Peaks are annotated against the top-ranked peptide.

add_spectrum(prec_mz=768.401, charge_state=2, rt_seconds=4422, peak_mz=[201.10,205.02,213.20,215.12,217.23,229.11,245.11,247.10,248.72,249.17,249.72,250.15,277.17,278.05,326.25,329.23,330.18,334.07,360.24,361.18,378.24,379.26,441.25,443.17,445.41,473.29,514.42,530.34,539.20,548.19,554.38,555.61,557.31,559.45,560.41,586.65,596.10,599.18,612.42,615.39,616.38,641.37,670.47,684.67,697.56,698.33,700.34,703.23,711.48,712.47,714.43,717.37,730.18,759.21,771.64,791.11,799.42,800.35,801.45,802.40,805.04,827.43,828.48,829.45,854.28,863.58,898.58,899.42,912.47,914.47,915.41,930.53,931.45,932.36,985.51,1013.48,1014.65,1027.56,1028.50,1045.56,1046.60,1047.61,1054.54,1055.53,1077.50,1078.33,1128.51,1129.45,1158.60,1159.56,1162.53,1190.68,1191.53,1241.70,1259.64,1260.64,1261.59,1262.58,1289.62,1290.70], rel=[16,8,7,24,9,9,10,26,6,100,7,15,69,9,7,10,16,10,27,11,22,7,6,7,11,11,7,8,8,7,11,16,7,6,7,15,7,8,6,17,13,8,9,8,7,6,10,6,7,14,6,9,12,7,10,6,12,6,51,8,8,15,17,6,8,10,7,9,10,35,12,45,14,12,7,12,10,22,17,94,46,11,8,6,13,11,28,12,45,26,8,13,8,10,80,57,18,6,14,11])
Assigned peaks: [(229.11, "y2-H2O"), (247.10, "y2"), (249.17, "a2"), (277.17, "b2"), (360.24, "b3-H2O"), (378.24, "b3"), (379.26, "b3 13C"), (441.25, "y4-H2O"), (473.29, "b4-H2O"), (615.39, "y5"), (717.37, "b6-H2O"), (801.45, "y7"), (802.40, "y7 13C"), (912.47, "y8-H2O"), (930.53, "y8"), (931.45, "y8 13C"), (1027.56, "y9-H2O"), (1045.56, "y9"), (1046.60, "y9 13C"), (1077.50, "b9"), (1078.33, "b9 13C"), (1158.60, "y10"), (1159.56, "y10 13C"), (1190.68, "b10"), (1191.53, "b10 13C"), (1259.64, "y11"), (1260.64, "y11 13C"), (1289.62, "b11"), (1290.70, "b11 13C")]
Peptide call: YLTLDEADRLVDL
Chance of being right: 0.99
Monoisotopic mass: 1534.7879 Da | Source protein: DEAD-box ATP-dependent RNA helicase 35 (RH35, Q9LU46) | Cleavage: one end was not made by the enzyme | Order not fixed by the main ion series: Y1-L2, A7-D8, D12-L13

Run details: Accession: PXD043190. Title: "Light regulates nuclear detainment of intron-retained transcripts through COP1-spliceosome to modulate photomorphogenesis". Origin (species): Arabidopsis thaliana. Digest: trypsin. Data were collected with HCD fragmentation on Orbitrap Fusion. Fragment m/z values are accurate only to about 0.5.